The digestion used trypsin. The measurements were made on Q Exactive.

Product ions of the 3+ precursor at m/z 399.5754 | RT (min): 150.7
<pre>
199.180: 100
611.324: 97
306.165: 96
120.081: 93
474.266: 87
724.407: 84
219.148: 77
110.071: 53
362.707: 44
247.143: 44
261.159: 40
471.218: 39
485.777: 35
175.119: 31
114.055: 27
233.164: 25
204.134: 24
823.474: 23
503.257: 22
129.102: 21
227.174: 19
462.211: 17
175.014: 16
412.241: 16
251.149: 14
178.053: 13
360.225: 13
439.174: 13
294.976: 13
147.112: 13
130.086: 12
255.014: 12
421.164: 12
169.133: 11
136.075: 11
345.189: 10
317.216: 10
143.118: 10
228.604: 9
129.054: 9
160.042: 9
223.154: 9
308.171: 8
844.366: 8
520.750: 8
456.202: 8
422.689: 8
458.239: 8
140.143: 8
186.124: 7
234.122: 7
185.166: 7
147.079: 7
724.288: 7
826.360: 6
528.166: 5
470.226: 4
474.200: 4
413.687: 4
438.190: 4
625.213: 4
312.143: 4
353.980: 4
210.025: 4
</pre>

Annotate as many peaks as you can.
| m/z | ion |
|---|---|
| 175.119 | y1 +R |
| 474.266 | y4 +GLE |
| 611.324 | y5 +H |
| 306.165 | y5(2+) |
| 724.407 | y6 +L |
| 362.707 | y6(2+) |
| 823.474 | y7 +V |
| 412.241 | y7(2+) |
| 485.777 | y8(2+) +F |
| 227.174 | b2 +LL |
| 199.180 | a2 |
| 219.148 | internal FV-CO |
| 223.154 | internal LH-CO |
| 233.164 | internal LF-CO |
| 247.143 | internal FV |
| 251.149 | internal LH |
| 261.159 | internal LF |
| 308.171 | internal LHG |
| 360.225 | internal LFV |
| 110.071 | immonium H |
| 120.081 | immonium F |

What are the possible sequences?
LLFVLHGLER (0.99)

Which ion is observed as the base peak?
Identity of m/z 199.180: a2 - the first 2 residues (LL), charge 1+, minus CO.

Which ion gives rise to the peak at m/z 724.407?
m/z 724.407 represents y6, namely the last 6 residues (LHGLER), charge 1+.